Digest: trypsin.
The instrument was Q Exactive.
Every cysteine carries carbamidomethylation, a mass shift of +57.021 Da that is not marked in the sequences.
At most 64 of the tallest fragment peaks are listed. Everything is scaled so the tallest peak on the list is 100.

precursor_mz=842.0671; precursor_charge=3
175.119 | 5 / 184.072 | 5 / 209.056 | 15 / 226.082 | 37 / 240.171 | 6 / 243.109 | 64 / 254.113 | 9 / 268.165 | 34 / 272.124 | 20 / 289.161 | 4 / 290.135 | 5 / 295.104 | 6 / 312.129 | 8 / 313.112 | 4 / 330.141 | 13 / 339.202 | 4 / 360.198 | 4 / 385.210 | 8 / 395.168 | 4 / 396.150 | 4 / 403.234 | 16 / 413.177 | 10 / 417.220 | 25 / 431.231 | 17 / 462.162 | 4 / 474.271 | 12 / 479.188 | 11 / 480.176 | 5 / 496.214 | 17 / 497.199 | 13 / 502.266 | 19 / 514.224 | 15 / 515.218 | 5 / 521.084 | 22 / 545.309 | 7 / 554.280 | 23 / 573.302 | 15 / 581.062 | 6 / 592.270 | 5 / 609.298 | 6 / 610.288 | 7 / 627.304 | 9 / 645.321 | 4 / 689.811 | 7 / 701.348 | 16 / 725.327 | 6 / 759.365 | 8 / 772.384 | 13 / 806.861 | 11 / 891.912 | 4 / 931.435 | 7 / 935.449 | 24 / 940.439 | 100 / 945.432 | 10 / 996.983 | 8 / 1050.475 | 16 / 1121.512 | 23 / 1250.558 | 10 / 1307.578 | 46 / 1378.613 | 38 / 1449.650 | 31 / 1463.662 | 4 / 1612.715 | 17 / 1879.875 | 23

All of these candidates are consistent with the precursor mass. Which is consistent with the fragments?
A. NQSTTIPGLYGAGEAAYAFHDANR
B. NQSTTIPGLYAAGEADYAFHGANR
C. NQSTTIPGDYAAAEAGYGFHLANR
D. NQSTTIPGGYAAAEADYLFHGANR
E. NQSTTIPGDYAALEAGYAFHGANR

Which one? B, NQSTTIPGLYAAGEADYAFHGANR. Matched b and y ions: 15 for A, 25 for B, 10 for C, 13 for D and 15 for E.

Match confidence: 0.99
Interpreted peaks:
175.119 y1
226.082 b2-NH3
243.109 b2
268.165 int(IPG)
272.124 int(STT-H2O)
289.161 y2
290.135 int(STT)
312.129 b3-H2O
313.112 b3-NH3
330.141 b3
360.198 y3
413.177 b4-H2O
417.220 y4
431.231 int(PGLY)
497.199 int(DYAF)
502.266 int(PGLYA)
514.224 b5-H2O
554.280 y5
573.302 int(PGLYAA)
627.304 b6-H2O
645.321 b6
689.811 y13²⁺
701.348 y6
725.327 y14²⁺
772.384 y7
806.861 y15²⁺
891.912 y17²⁺
931.435 y18-H2O²⁺
935.449 y8
940.439 y18²⁺
996.983 y19²⁺
1050.475 y9
1121.512 y10
1250.558 y11
1307.578 y12
1378.613 y13
1449.650 y14
1612.715 y15
1879.875 y18